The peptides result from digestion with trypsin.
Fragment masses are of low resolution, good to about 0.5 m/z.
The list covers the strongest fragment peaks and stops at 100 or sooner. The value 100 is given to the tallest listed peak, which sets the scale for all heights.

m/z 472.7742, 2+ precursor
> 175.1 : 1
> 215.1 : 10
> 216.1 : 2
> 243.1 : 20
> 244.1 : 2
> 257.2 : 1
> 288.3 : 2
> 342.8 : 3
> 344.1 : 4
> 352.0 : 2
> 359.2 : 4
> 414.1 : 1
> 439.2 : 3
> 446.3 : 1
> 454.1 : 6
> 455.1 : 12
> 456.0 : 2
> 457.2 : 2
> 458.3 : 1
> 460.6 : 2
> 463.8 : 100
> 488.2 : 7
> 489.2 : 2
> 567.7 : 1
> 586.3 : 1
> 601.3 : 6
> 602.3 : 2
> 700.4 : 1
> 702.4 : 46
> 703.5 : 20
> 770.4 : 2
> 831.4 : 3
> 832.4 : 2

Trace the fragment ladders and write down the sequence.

Since the precursor at m/z 472.7742 has charge 2+, its neutral mass is 943.534 Da.

y series, read from the C-terminus, beginning at water plus a proton (19.018):
y1 175.1: +156.1 = R
y3 359.2: +184.1 = possibly A + L/I, or P + S
y4 488.2: +129.0 = E
y5 601.3: +113.1 = L/I
y6 702.4: +101.1 = T
y7 831.4: +129.0 = E
Difference between MH+ and the last y ion: 113.1 = L/I

b-ion series, N-terminus onward, starting at 1.007 (a proton):
b2 243.1: +242.1 = possibly E + L/I, or K/Q + N
b3 344.1: +101.0 = T
b4 457.2: +113.1 = L/I
b5 586.3: +129.1 = E
b7 770.4: +184.1 = possibly A + L/I, or P + S
What is left from the last b ion to MH+ less water: 156.1 = R

That gives LETLE(184.1 Da)R; these steps do not settle the rest. L = Leu or Ile.

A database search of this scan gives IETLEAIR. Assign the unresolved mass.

184.1 Da is AI, whose residues add up to 184.121.
Peptide mass: 943.534 Da (calculated).

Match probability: 0.99
Annotated peaks: 175.1 [y1], 215.1 [a2], 243.1 [b2], 342.8 [y6-H2O++], 344.1 [b3], 359.2 [y3], 439.2 [b4-H2O], 457.2 [b4], 463.8 [parent-H2O++], 488.2 [y4], 489.2 [y4 iso1], 586.3 [b5], 601.3 [y5], 602.3 [y5 iso1], 702.4 [y6], 703.5 [y6 iso1], 770.4 [b7], 831.4 [y7]